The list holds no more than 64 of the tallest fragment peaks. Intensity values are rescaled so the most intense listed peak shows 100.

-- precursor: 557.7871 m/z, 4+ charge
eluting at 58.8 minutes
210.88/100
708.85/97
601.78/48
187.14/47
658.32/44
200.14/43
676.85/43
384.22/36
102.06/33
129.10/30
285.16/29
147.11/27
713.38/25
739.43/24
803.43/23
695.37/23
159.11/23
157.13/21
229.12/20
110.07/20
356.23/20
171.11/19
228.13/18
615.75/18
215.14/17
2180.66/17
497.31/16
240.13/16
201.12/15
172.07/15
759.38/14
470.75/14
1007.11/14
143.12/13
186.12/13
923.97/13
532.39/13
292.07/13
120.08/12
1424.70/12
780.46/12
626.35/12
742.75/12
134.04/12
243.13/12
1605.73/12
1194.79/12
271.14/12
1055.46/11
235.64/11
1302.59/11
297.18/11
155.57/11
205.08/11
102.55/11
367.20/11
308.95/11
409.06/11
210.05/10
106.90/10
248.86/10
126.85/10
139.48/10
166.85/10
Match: LGNVLESVTLDM(+15.99)HPEVAM(+15.99)IK
Reliability: almost certain
Chemical formula: C96H162N24O32S2; Precursor error: -1.6 ppm; Explained intensity: 47%; Cleavages seen: 12 of 19; Organism: Bacillus subtilis; Observed mass: 2227.119 Da
Annotated peaks: 102.06 [immonium E]; 110.07 [immonium H]; 129.10 [y1-H2O]; 143.12 [a2]; 147.11 [y1]; 171.11 [b2]; 271.14 [internal GNV]; 285.16 [b3]; 356.23 [a4]; 367.20 [b4-NH3]; 384.22 [b4]; 470.75 [y8^2+]; 497.31 [b5]; 601.78 [y10^2+]; 626.35 [b6]; 658.32 [y11^2+]; 676.85 [y12-CH4SO^2+]; 695.37 [b7-H2O]; 708.85 [y12^2+]; 713.38 [b7]; 739.43 [y7-CH4SO]; 803.43 [y7]

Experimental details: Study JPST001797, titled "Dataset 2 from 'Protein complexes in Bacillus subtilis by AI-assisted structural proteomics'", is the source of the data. Origin (species): Bacillus subtilis subsp. subtilis str. 168. In-cell DSSO crosslinking, lysis, insoluble debris fraction, tryptic digestion, SCX enrichment/fractionation then peptide SEC; LC-MS/MS on Q Exactive HF with Ultimate 3000 UHPLC. Recorded for this sample: strain: 168; material: cell debris (insoluble fraction); treatment: in-cell crosslinking with DSSO; fraction: SCX 2, SEC 7. Proteolytic enzyme: trypsin. Spectra from Q Exactive HF.